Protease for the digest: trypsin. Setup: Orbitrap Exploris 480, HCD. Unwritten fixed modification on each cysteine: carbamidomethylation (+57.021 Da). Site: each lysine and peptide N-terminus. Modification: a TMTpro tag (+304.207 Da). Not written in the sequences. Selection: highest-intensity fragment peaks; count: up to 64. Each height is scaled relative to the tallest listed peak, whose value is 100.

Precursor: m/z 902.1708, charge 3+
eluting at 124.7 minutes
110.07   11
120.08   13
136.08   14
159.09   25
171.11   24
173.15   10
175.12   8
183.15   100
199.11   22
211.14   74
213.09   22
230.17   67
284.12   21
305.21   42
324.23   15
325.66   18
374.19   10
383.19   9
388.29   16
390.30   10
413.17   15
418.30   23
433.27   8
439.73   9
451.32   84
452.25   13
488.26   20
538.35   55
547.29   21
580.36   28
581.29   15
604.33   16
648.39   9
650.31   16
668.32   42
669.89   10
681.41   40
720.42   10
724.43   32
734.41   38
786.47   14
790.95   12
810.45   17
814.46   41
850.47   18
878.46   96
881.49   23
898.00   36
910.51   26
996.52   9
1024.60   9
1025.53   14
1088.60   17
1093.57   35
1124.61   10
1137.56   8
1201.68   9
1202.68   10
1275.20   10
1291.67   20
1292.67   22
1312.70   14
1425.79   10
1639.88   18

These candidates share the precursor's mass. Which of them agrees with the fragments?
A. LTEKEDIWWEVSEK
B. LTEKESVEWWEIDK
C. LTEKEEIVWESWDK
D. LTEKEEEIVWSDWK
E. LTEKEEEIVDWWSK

It is E, LTEKEEEIVDWWSK.

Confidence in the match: firm, 99%
Peaks accounted for: 159.09: Imm-W, 305.21: tag ion, 390.30: a1, 418.30: b1, 451.32: y1, 538.35: y2, 648.39: b3, 669.89: b6++, 724.43: y3, 734.41: b7++, 790.95: b8++, 898.00: b10++, 910.51: y4, 1025.53: y5, 1124.61: y6